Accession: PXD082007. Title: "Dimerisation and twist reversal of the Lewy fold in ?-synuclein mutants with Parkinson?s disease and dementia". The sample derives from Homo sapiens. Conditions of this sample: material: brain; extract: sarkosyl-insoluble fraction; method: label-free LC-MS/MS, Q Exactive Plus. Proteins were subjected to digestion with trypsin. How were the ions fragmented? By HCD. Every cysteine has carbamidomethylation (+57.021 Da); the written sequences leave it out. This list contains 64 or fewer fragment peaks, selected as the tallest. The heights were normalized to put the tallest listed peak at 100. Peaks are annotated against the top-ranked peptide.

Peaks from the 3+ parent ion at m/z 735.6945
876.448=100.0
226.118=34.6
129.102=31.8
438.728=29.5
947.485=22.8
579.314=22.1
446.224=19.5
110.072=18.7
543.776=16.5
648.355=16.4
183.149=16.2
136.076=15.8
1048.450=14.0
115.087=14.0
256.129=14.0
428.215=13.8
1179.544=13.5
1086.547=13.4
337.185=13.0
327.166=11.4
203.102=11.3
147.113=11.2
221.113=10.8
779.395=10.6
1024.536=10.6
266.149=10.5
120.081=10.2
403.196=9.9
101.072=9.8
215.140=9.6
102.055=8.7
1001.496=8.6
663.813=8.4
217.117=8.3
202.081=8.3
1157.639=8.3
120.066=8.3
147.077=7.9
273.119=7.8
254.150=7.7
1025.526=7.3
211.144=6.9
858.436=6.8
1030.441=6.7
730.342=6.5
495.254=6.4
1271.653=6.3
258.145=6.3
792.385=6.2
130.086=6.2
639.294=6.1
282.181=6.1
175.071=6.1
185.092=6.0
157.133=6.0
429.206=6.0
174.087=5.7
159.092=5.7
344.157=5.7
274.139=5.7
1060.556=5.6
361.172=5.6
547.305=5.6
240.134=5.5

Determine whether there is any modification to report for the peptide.
Modifications to report: none.

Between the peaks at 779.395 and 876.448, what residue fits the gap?
Observed 97.053, residue mass 97.053, matched to proline (P).

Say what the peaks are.
* 876.448 = y8
* 129.102 = y1-H2O
* 438.728 = y8^2
* 947.485 = y9
* 579.314 = y11^2
* 648.355 = y6
* 183.149 = int. PL-CO
* 1048.450 = b11
* 256.129 = b3-H2O
* 147.113 = y1
* 779.395 = y7
* 101.072 = imm Q
* 215.140 = int. TI
* 102.055 = imm E
* 147.077 = a2
* 211.144 = int. PL
* 858.436 = y8-H2O
* 1030.441 = b11-H2O
* 1271.653 = y13
* 258.145 = y2-H2O
* 130.086 = y1-NH3
* 282.181 = int. PLA
* 175.071 = b2
* 344.157 = int. TQGG
* 274.139 = b3
* 361.172 = b4
* 547.305 = y5

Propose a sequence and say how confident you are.
SSVSSQETQGGPLAPMTGTIEK (99%)

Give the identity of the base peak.
It is y8 at m/z 876.448: the last 8 residues (PMTGTIEK), charge 1+.

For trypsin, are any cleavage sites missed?
Missed cleavages: none.

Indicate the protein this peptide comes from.
Methylcrotonoyl-CoA carboxylase subunit alpha, mitochondrial (MCCC1, Q96RQ3), residues 638 to 659.